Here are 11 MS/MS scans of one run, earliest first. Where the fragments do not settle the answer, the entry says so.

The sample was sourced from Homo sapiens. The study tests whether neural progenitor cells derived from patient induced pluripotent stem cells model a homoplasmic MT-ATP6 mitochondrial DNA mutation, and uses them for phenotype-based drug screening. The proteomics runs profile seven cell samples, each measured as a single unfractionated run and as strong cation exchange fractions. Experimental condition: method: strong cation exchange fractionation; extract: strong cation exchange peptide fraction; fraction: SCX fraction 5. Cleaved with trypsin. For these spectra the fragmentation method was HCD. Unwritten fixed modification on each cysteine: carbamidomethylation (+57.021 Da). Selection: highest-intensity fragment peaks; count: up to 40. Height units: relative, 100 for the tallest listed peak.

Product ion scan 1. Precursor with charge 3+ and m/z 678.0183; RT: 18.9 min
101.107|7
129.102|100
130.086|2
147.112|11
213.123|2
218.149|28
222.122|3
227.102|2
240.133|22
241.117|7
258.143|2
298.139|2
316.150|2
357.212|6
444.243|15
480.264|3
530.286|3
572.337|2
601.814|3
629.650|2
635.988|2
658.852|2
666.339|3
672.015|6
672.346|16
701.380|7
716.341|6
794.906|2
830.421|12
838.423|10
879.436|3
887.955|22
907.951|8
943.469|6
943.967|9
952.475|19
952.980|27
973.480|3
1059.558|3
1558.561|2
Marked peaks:
| m/z | ion |
|---|---|
| 147.11 | y1 +K |
| 218.15 | y2 +A |
| 444.24 | y4 +PE |
| 572.34 | y5 +K |
| 701.38 | y6 +E |
| 830.42 | y7 +E |
| 1059.56 | y9 +TK |
| 530.29 | y9++ |
| 658.85 | y11++ +EK |
| 838.42 | y14++ +TEE |
| 887.96 | y15++ +V |
| 952.48 | y16++ +E |
| 258.14 | b2 +KE |
| 357.21 | b3 +V |
| 716.34 | b6 +TEE |
| 973.48 | b8 +EK |
| 601.81 | b10++ +TK |
| 666.34 | b11++ +E |
| 794.91 | b13++ +EK |
| 907.95 | b15++ +PE |
| 943.47 | b16++ +A |
| 129.10 | y1-H2O |
| 130.09 | y1-NH3 |
| 879.44 | y15-NH3++ |
| 943.97 | y16-NH3++ |
| 240.13 | b2-H2O |
| 241.12 | b2-NH3 |
| 101.11 | a1 |
| 672.02 | parent-H2O+++ |
| 672.35 | parent-NH3+++ |
| 227.10 | internal PE |
| 298.14 | internal PEA |
| 952.98 | y16++ isotope |
Best hit: KEVTEEEKTKEEKPEAK (confident, 99%)

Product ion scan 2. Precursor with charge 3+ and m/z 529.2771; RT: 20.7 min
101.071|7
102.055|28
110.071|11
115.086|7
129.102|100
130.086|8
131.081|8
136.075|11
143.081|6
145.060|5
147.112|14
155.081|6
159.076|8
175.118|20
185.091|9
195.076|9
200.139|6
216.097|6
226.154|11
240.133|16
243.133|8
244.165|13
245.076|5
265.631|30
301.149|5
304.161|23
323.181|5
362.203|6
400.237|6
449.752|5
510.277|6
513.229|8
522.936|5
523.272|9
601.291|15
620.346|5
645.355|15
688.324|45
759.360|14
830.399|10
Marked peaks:
| m/z | ion |
|---|---|
| 175.12 | y1 +R |
| 304.16 | y2 +E |
| 265.63 | y4++ +PE |
| 601.29 | y5 +A |
| 301.15 | y5++ |
| 688.32 | y6 +S |
| 759.36 | y7 +A |
| 830.40 | y8 +A |
| 449.75 | b8++ |
| 513.23 | y4-NH3 |
| 240.13 | b2-NH3 |
| 523.27 | parent-H2O+++ |
| 101.07 | imm. Q |
| 102.06 | imm. E |
Best hit: KQKELEAASAPEER (confident, 99%)

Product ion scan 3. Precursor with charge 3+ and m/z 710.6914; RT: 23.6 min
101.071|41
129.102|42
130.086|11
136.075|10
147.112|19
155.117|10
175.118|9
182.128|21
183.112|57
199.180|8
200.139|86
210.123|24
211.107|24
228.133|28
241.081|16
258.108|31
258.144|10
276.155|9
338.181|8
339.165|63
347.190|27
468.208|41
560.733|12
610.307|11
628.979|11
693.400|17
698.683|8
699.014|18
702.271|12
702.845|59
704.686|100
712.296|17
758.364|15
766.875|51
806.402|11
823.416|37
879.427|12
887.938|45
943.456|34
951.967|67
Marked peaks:
| m/z | ion |
|---|---|
| 147.11 | y1 +K |
| 276.16 | y2 +E |
| 347.19 | y3 +A |
| 806.40 | y7 |
| 610.31 | y10++ +RQE |
| 702.85 | y12++ +GQ |
| 766.88 | y13++ +Q |
| 823.42 | y14++ +L |
| 887.94 | y15++ +E |
| 951.97 | y16++ +Q |
| 228.13 | b2 +QV |
| 129.10 | y1-H2O |
| 130.09 | y1-NH3 |
| 258.14 | y2-H2O |
| 758.36 | y13-NH3++ |
| 879.43 | y15-NH3++ |
| 943.46 | y16-NH3++ |
| 210.12 | b2-H2O |
| 211.11 | b2-NH3 |
| 338.18 | b3-H2O |
| 339.17 | b3-NH3 |
| 468.21 | b4-NH3 |
| 101.07 | a1 |
| 200.14 | a2 |
| 704.69 | parent-H2O+++ |
| 258.11 | internal QE |
Best hit: QVQELQGQRQEEAMKAEK (confident, 99%)

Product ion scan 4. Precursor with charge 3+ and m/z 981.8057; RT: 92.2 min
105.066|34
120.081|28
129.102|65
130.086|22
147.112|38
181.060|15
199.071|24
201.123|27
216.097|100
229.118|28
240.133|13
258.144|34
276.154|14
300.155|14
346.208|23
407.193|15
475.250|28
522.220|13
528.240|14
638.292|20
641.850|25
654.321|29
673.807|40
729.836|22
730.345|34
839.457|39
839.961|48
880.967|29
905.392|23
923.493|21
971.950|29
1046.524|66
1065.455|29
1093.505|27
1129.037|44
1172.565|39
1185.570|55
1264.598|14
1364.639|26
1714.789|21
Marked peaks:
| m/z | ion |
|---|---|
| 147.11 | y1 +K |
| 346.21 | y3 +AQ |
| 475.25 | y4 +E |
| 1065.46 | y10 |
| 1093.51 | y20++ |
| 1129.04 | y21++ +A |
| 1185.57 | y22++ +L |
| 216.10 | b2 +SQ |
| 129.10 | y1-H2O |
| 130.09 | y1-NH3 |
| 258.14 | y2-NH3 |
| 199.07 | b2-NH3 |
| 120.08 | imm. F |
Best hit: SQSNGVLATENKPLGFSFGCSSAQEAQK at M+1 (likely, 80%); or SQSN(+0.98)GVLATENKPLGFSFGCSSAQEAQK (unlikely, 10%)
A deamidated peptide is hard to tell from a heavier isotope of the unmodified one.

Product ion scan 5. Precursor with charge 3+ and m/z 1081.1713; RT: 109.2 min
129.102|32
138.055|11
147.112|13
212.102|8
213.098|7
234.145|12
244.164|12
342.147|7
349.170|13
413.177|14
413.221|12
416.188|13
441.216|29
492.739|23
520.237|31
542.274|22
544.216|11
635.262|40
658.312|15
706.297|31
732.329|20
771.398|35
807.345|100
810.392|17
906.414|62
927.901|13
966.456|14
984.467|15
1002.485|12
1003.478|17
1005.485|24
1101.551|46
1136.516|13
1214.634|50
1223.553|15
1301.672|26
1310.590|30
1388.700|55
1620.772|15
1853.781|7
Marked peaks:
| m/z | ion |
|---|---|
| 147.11 | y1 +K |
| 234.15 | y2 +S |
| 349.17 | y3 +D |
| 520.24 | y5 +GN |
| 635.26 | y6 +N(+0.98) |
| 706.30 | y7 +A |
| 807.35 | y8 +T |
| 906.41 | y9 +V |
| 1005.49 | y10 +V |
| 1136.52 | y11 +M |
| 1223.55 | y12 +S |
| 1310.59 | y13 +S |
| 1853.78 | y18 |
| 416.19 | b4 |
| 658.31 | b6 +EL |
| 771.40 | b7 +L |
| 1002.49 | b10 +SGS |
| 1101.55 | b11 +V |
| 1214.63 | b12 +L |
| 1301.67 | b13 +S |
| 1388.70 | b14 +S |
| 966.46 | b19++ |
| 129.10 | y1-H2O |
| 984.47 | b10-H2O |
| 492.74 | b10-H2O++ |
| 542.27 | b11-H2O++ |
| 212.10 | internal PN |
| 413.18 | internal PNSN |
| 544.22 | internal PNSNM |
Best hit: RGSDELLSGSVLSSPNSNMSSMVVTAN(+0.98)GNDSK (confident, 98%)

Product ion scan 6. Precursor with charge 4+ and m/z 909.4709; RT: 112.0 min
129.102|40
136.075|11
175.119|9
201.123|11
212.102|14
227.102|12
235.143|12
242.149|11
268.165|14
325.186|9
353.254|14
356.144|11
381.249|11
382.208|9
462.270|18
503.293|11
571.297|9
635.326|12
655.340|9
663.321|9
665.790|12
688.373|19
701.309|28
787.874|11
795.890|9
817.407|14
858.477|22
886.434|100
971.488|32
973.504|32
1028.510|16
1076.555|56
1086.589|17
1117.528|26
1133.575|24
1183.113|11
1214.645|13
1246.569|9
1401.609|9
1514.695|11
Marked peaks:
| m/z | ion |
|---|---|
| 175.12 | y1 +R |
| 663.32 | y6 |
| 1117.53 | y10 |
| 1246.57 | y11 +E |
| 886.43 | y16++ |
| 971.49 | y18++ +GI |
| 1076.56 | y20++ +PL |
| 1133.58 | y21++ +N |
| 1183.11 | y22++ +V |
| 462.27 | b4 |
| 817.41 | b7 +PEE |
| 1028.51 | b9 +PN |
| 571.30 | b10++ +I |
| 635.33 | b11++ +Q |
| 235.14 | a2 |
| 212.10 | internal PN |
| 227.10 | internal PE |
| 242.15 | internal IQ |
| 268.17 | internal PLG |
| 325.19 | internal PNI |
| 356.14 | internal PEE |
| 381.25 | internal PLGI |
| 382.21 | internal NPLG |
| 655.34 | internal PVNSKE |
| 136.08 | imm. Y |
Best hit: VYKAPEEPNIQVNPLGIPVNSKEPEEVATCVGR at M+1 (probable, 90%)

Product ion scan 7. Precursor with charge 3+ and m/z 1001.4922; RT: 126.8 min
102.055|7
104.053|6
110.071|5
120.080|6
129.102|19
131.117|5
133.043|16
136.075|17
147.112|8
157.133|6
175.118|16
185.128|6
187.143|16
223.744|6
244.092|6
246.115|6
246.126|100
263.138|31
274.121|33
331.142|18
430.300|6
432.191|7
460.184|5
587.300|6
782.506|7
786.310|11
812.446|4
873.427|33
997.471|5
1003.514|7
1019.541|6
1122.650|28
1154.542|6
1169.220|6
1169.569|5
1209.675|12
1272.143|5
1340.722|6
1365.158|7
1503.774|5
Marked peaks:
| m/z | ion |
|---|---|
| 147.11 | y1 +K |
| 430.30 | y4 +VAI |
| 782.51 | y8 |
| 1122.65 | y11 +PEN |
| 1209.68 | y12 +S |
| 1340.72 | y13 +M |
| 1503.77 | y14 +Y |
| 1019.54 | y19++ |
| 274.12 | b2 +CI |
| 331.14 | b3 +G |
| 460.18 | b4 +E |
| 129.10 | y1-H2O |
| 133.04 | a1 |
| 246.13 | a2 |
| 432.19 | a4 |
| 157.13 | internal AL-CO |
| 185.13 | internal AL |
| 244.09 | internal EN |
| 102.06 | imm. E |
| 104.05 | imm. M |
| 110.07 | imm. H |
| 120.08 | imm. F |
| 136.08 | imm. Y |
Best hit: CIGEGQFGDVHQGIYMSPENPALAVAIK at M+1 (probable, 90%)

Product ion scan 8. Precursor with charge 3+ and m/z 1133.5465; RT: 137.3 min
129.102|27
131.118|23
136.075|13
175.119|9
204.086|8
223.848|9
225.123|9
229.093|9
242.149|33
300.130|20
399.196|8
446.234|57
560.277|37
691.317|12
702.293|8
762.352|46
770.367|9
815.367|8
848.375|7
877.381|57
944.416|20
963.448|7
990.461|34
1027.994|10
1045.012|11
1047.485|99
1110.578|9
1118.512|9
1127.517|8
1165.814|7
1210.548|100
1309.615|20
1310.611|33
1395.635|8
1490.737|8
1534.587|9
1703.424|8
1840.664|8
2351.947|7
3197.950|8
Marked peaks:
| m/z | ion |
|---|---|
| 175.12 | y1 +R |
| 446.23 | y4 +PSS |
| 560.28 | y5 +N |
| 691.32 | y6 +M |
| 762.35 | y7 +A |
| 877.38 | y8 +D |
| 990.46 | y9 +I |
| 1047.49 | y10 +G |
| 1210.55 | y11 +Y |
| 1309.62 | y12 +V |
| 242.15 | b2 +LQ |
| 702.29 | b6 |
| 944.42 | b8 +LE |
| 1045.01 | b19++ |
| 225.12 | b2-NH3 |
| 229.09 | internal NN |
| 300.13 | internal NNA |
| 399.20 | internal VNNA |
| 136.08 | imm. Y |
| 1310.61 | y12 isotope |
Best hit: LQEESDLELAKETFGVNNAVYGIDAMNPSSR at M+1 (probable, 90%)

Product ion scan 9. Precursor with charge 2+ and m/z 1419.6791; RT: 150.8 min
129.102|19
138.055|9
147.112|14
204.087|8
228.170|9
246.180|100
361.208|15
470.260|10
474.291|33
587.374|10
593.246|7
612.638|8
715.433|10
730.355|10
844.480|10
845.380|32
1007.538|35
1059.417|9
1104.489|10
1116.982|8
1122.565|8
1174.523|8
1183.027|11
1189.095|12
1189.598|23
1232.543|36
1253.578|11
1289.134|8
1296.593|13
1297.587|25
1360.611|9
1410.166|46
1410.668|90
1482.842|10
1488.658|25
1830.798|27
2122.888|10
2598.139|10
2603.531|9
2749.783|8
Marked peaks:
| m/z | ion |
|---|---|
| 147.11 | y1 +K |
| 246.18 | y2 +V |
| 361.21 | y3 +D |
| 474.29 | y4 +L |
| 587.37 | y5 +L |
| 715.43 | y6 +Q |
| 844.48 | y7 +E |
| 1007.54 | y8 +Y |
| 1122.57 | y9 +D |
| 1189.10 | y19++ |
| 1289.13 | y21++ +AE |
| 730.36 | b6 |
| 845.38 | b7 +D |
| 1104.49 | b9 +QM |
| 1232.54 | b10 +Q |
| 1360.61 | b11 +Q |
| 1488.66 | b12 +Q |
| 1830.80 | b15 +LND |
| 1296.59 | b21++ |
| 129.10 | y1-H2O |
| 228.17 | y2-H2O |
| 1116.98 | b18-H2O++ |
| 1410.17 | parent-H2O++ |
| 1410.67 | parent-NH3++ |
| 470.26 | internal QLLD |
| 1189.60 | y19++ isotope |
Best hit: EMAEIRDQMQQQLNDYEQLLDVK at M+1 (probable, 90%)

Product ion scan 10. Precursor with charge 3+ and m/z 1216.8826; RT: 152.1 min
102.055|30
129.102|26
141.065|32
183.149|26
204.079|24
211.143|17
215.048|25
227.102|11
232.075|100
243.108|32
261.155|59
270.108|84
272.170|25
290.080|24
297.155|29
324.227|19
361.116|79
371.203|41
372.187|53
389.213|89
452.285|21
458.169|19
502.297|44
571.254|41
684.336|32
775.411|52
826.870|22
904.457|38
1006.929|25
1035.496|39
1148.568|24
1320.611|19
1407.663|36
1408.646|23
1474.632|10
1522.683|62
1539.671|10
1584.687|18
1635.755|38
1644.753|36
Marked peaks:
| m/z | ion |
|---|---|
| 261.16 | y2 +NK |
| 389.21 | y3 +Q |
| 502.30 | y4 +I |
| 775.41 | y6 +CL |
| 904.46 | y7 +E |
| 1035.50 | y8 +M |
| 1148.57 | y9 +L |
| 1407.66 | y12 +SGD |
| 1522.68 | y13 +D |
| 1635.76 | y14 +I |
| 232.08 | b2 +AC |
| 361.12 | b3 +E |
| 458.17 | b4 +P |
| 571.25 | b5 +I |
| 684.34 | b6 +I |
| 1584.69 | b13 |
| 1006.93 | b17++ |
| 129.10 | y1-H2O |
| 371.20 | y3-H2O |
| 372.19 | y3-NH3 |
| 204.08 | a2 |
| 183.15 | internal PI-CO |
| 211.14 | internal PI |
| 227.10 | internal EP |
| 243.11 | internal QN |
| 290.08 | internal CE |
| 324.23 | internal PII |
| 452.29 | internal PIIQ |
| 102.06 | imm. E |
Best hit: ACEPIIQNFCHDVADNQIDSGDLMECLIQNK at M+1 (probable, 90%)

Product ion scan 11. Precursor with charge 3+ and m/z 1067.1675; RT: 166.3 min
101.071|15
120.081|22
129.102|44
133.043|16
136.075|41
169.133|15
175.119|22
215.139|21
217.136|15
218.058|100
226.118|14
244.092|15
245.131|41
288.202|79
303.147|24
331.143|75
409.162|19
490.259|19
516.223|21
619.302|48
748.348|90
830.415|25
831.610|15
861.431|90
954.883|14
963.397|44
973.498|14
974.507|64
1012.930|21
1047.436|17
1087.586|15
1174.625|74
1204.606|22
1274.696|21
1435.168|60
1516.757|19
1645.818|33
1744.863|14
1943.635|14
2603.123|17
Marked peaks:
| m/z | ion |
|---|---|
| 175.12 | y1 +R |
| 288.20 | y2 +L |
| 490.26 | y4 +SD |
| 619.30 | y5 +E |
| 748.35 | y6 +E |
| 861.43 | y7 +L |
| 974.51 | y8 +L |
| 1087.59 | y9 +L |
| 1174.63 | y10 +S |
| 1645.82 | y14 |
| 218.06 | b2 +CG |
| 331.14 | b3 +L |
| 516.22 | b5 +GQ |
| 963.40 | b17++ |
| 1012.93 | b18++ +V |
| 954.88 | b17-NH3++ |
| 1047.44 | b19-H2O++ |
| 133.04 | a1 |
| 303.15 | a3 |
| 244.09 | internal EN |
| 101.07 | imm. Q |
Best hit: CGLGQENSDNEHLVENEVSLLLEESDLR at M+1 (probable, 90%)